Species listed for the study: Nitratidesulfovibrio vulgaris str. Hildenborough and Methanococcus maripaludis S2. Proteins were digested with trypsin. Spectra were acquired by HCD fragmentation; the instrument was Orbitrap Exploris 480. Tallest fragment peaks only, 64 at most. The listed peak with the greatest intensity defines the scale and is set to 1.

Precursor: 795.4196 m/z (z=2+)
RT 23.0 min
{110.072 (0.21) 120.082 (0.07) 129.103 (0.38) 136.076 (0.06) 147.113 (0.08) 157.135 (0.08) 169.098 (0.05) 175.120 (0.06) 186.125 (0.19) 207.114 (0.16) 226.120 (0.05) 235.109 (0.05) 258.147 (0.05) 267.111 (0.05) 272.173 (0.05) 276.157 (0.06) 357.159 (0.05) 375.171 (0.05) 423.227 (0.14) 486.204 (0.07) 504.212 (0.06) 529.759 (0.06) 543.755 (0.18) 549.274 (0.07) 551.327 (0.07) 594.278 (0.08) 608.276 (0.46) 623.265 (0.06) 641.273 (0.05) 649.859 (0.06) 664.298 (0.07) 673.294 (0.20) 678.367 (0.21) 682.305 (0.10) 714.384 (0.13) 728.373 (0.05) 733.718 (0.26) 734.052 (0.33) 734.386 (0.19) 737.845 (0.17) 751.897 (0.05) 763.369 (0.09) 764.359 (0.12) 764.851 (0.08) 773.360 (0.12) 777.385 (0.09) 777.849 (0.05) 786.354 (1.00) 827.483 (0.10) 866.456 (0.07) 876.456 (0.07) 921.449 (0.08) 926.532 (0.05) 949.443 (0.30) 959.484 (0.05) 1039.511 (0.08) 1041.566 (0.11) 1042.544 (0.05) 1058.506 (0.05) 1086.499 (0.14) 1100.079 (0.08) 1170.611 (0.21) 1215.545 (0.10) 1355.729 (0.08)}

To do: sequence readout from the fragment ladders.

Precursor m/z 795.4196 at 2+ works out to 1588.825 Da neutral mass.

Starting from water plus a proton (19.018), the y series reads from the C-terminus:
y1 147.113: +128.095 = K
y2 276.157: +129.044 = E
y3 423.227: +147.070 = F
y4 551.327: +128.100 = K
y5 714.384: +163.057 = Y
y6 827.483: +113.099 = L/I
y7 926.532: +99.049 = V
y8 1041.566: +115.034 = D
y9 1170.611: +129.045 = E
y11 1355.729: +185.118 = a gap (could be G + K, in either order)
MH+ minus the last y ion: 234.10 = a gap (could be A + Y, or F + S, or H + P, in either order)

Reading from the N-terminal end, the b series starts at a proton (1.007):
b2 235.109: +234.102 = a gap (could be A + Y, or F + S, or H + P, in either order)
b? 549.274: +314.165 = a gap (could be K + W, in either order)
b? 664.298: +115.024 = D
b? 763.369: +99.071 = V
b? 876.456: +113.087 = L/I
b? 1039.511: +163.055 = Y

These singly charged ions give only part of the sequence: {234.102}{185.118}EDVLYKFEK. L is written for L/I.

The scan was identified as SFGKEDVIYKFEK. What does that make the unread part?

Gap 234.102 -> SF (234.100)
Gap 185.118 -> GK (185.116)
The whole peptide comes to 1588.814 Da, against 1588.825 measured.

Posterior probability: 99%
Assigned peaks:
147.113  y1+
276.157  y2+
423.227  y3+
551.327  y4+
714.384  y5+
827.483  y6+
926.532  y7+
1041.566  y8+
1170.611  y9+
649.859  y10++
1355.729  y11+
678.367  y11++
751.897  y12++
235.109  b2+
549.274  b5+
664.298  b6+
763.369  b7+
876.456  b8+
1039.511  b9+
129.103  y1-H2O+
258.147  y2-H2O+
207.114  a2+
120.082  imm(F)
136.076  imm(Y)